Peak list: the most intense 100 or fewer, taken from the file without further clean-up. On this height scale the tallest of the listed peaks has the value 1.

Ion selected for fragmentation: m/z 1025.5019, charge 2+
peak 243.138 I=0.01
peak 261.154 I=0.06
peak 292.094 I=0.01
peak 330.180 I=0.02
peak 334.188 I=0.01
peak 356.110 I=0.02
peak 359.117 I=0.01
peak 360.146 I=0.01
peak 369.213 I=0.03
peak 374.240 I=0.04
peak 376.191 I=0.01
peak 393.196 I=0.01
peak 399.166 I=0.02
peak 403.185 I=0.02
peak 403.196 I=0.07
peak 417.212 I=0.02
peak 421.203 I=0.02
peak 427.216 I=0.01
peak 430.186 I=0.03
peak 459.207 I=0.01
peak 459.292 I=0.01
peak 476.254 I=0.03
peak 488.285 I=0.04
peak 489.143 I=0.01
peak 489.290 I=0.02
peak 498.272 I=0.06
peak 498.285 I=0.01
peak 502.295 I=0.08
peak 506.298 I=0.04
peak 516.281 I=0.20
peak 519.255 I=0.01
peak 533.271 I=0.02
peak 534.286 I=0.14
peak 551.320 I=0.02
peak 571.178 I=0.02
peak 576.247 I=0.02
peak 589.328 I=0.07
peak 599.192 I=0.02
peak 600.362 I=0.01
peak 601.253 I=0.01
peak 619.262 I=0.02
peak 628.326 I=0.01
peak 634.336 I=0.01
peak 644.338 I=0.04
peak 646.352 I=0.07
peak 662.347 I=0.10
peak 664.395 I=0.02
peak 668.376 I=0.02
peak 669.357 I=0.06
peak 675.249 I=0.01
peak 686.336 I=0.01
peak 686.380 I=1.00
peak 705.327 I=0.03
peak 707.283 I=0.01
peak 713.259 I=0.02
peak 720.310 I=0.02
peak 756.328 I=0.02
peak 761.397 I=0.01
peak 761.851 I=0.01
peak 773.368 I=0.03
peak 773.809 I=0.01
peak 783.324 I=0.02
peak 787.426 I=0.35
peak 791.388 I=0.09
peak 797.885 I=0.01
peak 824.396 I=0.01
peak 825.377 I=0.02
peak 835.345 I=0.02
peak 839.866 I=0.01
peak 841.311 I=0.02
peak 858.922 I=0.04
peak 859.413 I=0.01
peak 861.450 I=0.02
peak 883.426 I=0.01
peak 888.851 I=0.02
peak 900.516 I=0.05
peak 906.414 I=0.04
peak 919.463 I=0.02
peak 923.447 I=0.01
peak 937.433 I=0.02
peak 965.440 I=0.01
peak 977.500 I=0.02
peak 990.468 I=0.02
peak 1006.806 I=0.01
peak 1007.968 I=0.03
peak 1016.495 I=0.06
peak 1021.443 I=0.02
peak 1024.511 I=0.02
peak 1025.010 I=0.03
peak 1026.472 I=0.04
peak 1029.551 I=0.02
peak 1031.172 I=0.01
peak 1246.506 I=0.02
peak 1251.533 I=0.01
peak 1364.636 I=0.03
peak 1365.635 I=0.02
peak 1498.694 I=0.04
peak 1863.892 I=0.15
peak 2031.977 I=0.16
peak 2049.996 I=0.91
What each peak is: 261.154 is y2 +NK, 374.240 is y3 +I, 502.295 is y4 +Q, 589.328 is y5 +S, 686.380 is y6 +P, 787.426 is y7 +T, 900.516 is y8 +L, 1029.551 is y9 +E, 858.922 is y15++, 1863.892 is y16 +F, 421.203 is b4, 534.286 is b5 +L, 662.347 is b6 +Q, 791.388 is b7 +E, 906.414 is b8 +D, 1021.443 is b9 +D, 668.376 is y6-H2O, 669.357 is y6-NH3, 1498.694 is y13-H2O, 923.447 is y16-H2O++, 403.196 is b4-H2O, 516.281 is b5-H2O, 644.338 is b6-H2O, 773.368 is b7-H2O, 506.298 is a5, 1016.495 is p-H2O++, 2049.996 is p, 459.207 is DELT internal, 489.143 is EDDE internal
Proposed peptides: {"SVFSLQEDDELTPSQINK": "firm"}
Molecular formula: C88H140N22O34
Calculated monoisotopic mass: 2048.9902 Da
Error: -0.5 ppm
Backbone bonds with an ion: 15 of 17
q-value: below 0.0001
Protein match: Vacuolar ATPase assembly integral membrane protein VPH2 (VPH2, P32341)
Protein positions: 112-129
Precursor neutral mass: 2048.989 Da
Residues whose order the peaks leave open: S1-V2, N17-K18

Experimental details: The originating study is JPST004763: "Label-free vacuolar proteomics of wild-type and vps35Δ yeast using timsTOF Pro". Derived from Saccharomyces cerevisiae. The sample: strain: BY4741; material: isolated vacuoles; genotype: vps35 deletion; time: stationary phase. Proteins were cut into peptides with trypsin. The data come from timsTOF Pro.